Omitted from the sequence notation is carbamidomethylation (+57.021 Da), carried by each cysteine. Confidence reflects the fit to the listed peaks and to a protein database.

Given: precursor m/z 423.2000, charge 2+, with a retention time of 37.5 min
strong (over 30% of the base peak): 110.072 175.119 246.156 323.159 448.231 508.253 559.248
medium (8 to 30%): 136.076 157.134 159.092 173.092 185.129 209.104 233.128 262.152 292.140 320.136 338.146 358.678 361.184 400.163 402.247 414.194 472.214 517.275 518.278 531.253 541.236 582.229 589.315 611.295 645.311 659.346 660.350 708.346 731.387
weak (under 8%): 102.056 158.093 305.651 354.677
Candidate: EAHFDAR
Estimated confidence: firm
PTMs: none
Chemical formula: C36H52N12O12
Calculated monoisotopic mass: 844.3828 Da
Bonds covered: 6 of 6
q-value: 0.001
Taxon: Homo sapiens
Specificity: one end was not made by the enzyme
Peak identities: 102.06 = a(1), 110.07 = imm H, 158.09 = y(1)-NH3, 173.09 = a(2), 175.12 = y(1), 209.10 = internal AH, 246.16 = y(2), 320.14 = b(3)-H2O, 323.16 = y(5)++, 338.15 = b(3), 358.68 = y(6)++, 361.18 = y(3), 400.16 = internal HFD, 414.19 = precursor-H2O++, 508.25 = y(4), 582.23 = b(5)-H2O, 645.31 = y(5)

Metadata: Origin (species): Homo sapiens. Conditions of this sample: run type: pooled QC; method: Q Exactive HF-X, label-free data-dependent acquisition, unfractionated. The proteins had been digested by trypsin. Which fragmentation method? HCD.